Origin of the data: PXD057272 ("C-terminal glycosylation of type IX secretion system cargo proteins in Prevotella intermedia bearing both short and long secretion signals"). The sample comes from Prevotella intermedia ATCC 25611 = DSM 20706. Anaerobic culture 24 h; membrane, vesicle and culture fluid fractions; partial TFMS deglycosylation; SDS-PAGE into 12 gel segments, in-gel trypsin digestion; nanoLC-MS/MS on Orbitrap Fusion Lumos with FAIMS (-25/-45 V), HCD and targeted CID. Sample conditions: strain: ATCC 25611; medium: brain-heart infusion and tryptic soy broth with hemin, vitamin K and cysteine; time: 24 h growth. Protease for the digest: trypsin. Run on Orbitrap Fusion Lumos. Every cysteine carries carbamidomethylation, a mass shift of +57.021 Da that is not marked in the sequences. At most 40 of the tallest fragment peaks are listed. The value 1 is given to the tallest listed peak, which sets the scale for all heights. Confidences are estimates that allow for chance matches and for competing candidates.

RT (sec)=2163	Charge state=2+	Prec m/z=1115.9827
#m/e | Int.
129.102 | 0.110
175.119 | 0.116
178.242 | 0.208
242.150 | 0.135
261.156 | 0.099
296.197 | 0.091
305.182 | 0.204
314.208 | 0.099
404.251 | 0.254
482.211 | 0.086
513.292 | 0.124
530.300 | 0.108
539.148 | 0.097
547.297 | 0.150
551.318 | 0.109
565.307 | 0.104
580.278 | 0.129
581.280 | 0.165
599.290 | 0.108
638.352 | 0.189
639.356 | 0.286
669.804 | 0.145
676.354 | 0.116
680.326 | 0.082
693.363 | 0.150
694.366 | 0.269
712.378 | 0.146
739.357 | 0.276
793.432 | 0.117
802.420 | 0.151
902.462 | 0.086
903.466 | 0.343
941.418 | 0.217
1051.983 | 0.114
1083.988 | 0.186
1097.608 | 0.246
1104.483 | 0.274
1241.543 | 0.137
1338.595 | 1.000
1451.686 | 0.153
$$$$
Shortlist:
1) LQM(+15.99)EM(+15.99)DLPHYSDANFTMR: 90%
Matched intensity: 38%
Measured neutral mass: 2229.951 Da
Assigned peaks: 175.119 y1+, 242.150 b2+, 539.148 internal-M(+15.99)EM(+15.99)D, 669.804 y11++, 739.357 y6+, 941.418 y8+, 1083.988 prec-CH4SO++, 1104.483 y9+, 1241.543 y10+, 1338.595 y11+, 1451.686 y12+